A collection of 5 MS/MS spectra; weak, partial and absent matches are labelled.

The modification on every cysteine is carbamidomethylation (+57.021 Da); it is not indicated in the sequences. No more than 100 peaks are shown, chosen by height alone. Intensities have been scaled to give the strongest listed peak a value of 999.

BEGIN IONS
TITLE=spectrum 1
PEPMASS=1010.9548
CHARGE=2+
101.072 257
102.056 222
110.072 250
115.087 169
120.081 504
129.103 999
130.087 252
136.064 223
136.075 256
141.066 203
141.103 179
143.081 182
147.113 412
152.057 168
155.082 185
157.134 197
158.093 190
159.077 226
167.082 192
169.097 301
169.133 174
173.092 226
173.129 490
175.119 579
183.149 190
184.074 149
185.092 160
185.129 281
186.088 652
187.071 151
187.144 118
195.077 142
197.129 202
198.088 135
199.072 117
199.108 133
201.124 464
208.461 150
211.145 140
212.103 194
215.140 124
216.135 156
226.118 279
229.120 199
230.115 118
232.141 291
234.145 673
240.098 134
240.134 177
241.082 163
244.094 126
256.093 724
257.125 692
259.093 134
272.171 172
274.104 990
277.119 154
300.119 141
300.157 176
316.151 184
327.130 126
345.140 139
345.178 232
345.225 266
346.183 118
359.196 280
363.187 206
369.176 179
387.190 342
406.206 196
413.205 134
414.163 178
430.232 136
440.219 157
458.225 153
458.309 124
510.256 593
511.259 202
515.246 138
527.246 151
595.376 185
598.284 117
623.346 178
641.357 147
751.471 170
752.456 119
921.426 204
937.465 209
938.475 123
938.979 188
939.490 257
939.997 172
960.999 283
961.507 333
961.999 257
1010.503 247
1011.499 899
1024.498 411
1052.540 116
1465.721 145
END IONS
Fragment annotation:
147.113	y1
234.145	y2
363.187	y3
510.256	y4
623.346	y5
937.465	y8
1024.498	y9
159.077	b2
274.104	b3
387.190	b4
458.225	b5
129.103	y1-H2O
130.087	y1-NH3
216.135	y2-H2O
345.178	y3-H2O
1465.721	y14-H3PO4
141.066	b2-H2O
256.093	b3-H2O
369.176	b4-H2O
440.219	b5-H2O
527.246	b6-H2O
598.284	b7-H2O
359.196	a4
430.232	a5
212.103	ASA-H2O internal
230.115	ASA internal
300.157	DLA internal
316.151	SDL internal
101.072	immonium Q
102.056	immonium E
120.081	immonium F
346.183	y3-H2O iso1
511.259	y4 iso1
938.475	y8 iso1
Candidate: ASDLASAS[+79.9663]TISGEQIFESK [low] or ASDLAS[+79.9663]ASTISGEQIFESK [very low] or ASDLASAST[+79.9663]ISGEQIFESK [very low]

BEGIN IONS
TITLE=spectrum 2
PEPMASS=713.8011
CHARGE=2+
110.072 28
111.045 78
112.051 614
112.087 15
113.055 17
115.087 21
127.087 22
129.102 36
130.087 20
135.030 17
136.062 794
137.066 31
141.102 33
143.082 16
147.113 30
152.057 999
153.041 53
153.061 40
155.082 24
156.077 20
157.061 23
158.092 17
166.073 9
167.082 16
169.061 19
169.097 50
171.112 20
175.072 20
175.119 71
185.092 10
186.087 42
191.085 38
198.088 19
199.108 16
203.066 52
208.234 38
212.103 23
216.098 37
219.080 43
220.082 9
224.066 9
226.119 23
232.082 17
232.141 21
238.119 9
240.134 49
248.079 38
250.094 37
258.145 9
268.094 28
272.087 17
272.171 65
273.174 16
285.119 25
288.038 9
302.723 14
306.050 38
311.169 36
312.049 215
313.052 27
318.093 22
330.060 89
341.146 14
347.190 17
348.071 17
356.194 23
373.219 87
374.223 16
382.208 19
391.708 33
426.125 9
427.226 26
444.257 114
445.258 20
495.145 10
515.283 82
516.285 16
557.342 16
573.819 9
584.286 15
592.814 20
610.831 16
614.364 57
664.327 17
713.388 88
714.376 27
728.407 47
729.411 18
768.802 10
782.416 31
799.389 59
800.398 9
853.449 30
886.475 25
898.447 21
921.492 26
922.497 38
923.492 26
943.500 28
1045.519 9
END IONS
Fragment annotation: -
Candidate: unknown

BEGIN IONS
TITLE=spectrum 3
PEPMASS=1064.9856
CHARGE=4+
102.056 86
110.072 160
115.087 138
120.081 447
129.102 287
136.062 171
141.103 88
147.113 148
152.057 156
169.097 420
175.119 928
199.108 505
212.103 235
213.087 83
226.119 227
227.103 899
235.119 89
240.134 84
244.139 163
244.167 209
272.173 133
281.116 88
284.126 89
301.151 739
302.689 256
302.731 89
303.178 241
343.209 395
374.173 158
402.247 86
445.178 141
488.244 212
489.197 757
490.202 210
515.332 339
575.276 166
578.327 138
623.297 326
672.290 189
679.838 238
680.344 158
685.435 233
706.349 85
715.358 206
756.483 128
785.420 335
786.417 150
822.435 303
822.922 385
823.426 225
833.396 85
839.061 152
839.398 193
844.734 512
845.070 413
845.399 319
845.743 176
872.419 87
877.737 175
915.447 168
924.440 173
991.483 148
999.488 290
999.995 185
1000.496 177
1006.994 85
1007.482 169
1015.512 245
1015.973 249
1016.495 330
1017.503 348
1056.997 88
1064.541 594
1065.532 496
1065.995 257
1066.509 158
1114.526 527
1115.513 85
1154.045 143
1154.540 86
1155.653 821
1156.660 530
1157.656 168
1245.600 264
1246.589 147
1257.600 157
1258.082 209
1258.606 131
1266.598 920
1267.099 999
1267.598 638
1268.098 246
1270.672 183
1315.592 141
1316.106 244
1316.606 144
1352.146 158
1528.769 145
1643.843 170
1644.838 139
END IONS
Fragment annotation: -
Candidate: none found

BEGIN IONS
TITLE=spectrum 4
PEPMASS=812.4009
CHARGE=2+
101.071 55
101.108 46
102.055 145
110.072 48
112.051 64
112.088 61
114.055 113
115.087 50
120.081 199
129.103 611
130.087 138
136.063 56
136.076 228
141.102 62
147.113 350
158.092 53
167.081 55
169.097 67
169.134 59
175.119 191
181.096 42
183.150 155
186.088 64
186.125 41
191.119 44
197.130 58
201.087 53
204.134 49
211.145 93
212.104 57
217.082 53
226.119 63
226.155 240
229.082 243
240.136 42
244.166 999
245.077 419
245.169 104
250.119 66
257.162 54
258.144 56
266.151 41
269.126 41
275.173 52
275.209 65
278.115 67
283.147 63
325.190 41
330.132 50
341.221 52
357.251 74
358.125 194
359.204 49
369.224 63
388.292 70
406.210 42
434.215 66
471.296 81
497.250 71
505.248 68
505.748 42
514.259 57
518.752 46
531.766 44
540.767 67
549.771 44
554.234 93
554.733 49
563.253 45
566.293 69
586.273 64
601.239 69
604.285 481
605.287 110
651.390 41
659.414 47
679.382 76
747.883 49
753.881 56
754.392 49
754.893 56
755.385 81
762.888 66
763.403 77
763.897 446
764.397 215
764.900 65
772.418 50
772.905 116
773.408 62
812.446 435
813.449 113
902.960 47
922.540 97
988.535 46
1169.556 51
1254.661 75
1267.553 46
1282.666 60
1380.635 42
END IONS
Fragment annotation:
147.113	y1
244.166	y2
357.251	y3
922.540	y9
755.385	y13++
278.115	b2
434.215	b3
1267.553	b11
1380.635	b12
129.103	y1-H2O
130.087	y1-NH3
226.155	y2-H2O
604.285	b5-H3PO4
514.259	b9-H3PO4++
554.234	b9-H2O++
549.771	b10-H3PO4++
1282.666	b12-H3PO4
250.119	a2
763.403	precursor-H3PO4++
566.293	PPQTAA internal
101.071	immonium Q
101.108	immonium K
112.088	immonium R-NH3
136.076	immonium Y
245.169	y2 iso1
554.733	b9-H2O++ iso1
605.287	b5-H3PO4 iso1
Candidate: NYRTS[+79.9663]PPQTAALPK [fairly high] or NYRT[+79.9663]SPPQTAALPK [very low]
PTMs: phosphorylation on S5 | Elemental formula: C68H111N20O24P | Cleavages seen: 7 of 13 | Order taken from the database: T4-S5, P6-A11

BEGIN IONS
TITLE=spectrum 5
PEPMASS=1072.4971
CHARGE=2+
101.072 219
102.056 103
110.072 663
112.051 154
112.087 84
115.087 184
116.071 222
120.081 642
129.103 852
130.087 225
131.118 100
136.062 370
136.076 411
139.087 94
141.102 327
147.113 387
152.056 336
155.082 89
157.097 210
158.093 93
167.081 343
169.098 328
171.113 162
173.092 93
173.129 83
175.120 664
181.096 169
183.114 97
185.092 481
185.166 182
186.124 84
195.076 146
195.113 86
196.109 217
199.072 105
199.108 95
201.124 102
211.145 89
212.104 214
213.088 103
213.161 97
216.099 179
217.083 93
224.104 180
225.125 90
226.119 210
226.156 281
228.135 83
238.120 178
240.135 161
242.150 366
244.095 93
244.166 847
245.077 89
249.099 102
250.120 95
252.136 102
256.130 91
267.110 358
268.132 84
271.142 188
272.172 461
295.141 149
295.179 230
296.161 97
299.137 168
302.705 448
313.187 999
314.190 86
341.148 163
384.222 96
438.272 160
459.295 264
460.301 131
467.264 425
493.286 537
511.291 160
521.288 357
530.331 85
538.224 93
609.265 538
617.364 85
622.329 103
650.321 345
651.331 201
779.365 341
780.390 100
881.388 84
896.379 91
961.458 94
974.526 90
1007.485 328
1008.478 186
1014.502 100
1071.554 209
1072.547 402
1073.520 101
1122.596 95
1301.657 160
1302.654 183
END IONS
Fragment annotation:
147.113	y1
244.166	y2
609.265	y5
896.379	y8
242.150	b2
313.187	b3
384.222	b4
521.288	b5
650.321	b6
779.365	b7
1007.485	b9
129.103	y1-H2O
130.087	y1-NH3
226.156	y2-H2O
511.291	y5-H3PO4
225.125	b2-NH3
295.179	b3-H2O
296.161	b3-NH3
1301.657	b12-H2O
1302.654	b12-NH3
493.286	a5
622.329	a6
271.142	QAA internal
101.072	immonium Q
102.056	immonium E
110.072	immonium H
314.190	b3 iso1
651.331	b6 iso1
1008.478	b9 iso1
Candidate: LQAAHEEVELQASEPTS[+79.9663]PK [fairly high] or LQAAHEEVELQASEPT[+79.9663]SPK [very low]
PTMs: phosphorylation on S17 | Elemental formula: C88H143N24O36P | Cleavages seen: 11 of 18 | Order taken from the database: L1-Q2, V8-E9, L10-Q11, A12-E14, P15-S17

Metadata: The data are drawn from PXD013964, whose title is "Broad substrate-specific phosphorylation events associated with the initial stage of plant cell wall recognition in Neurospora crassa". Organism(s): Neurospora crassa. The mass spectrometer used for acquisition was Q Exactive.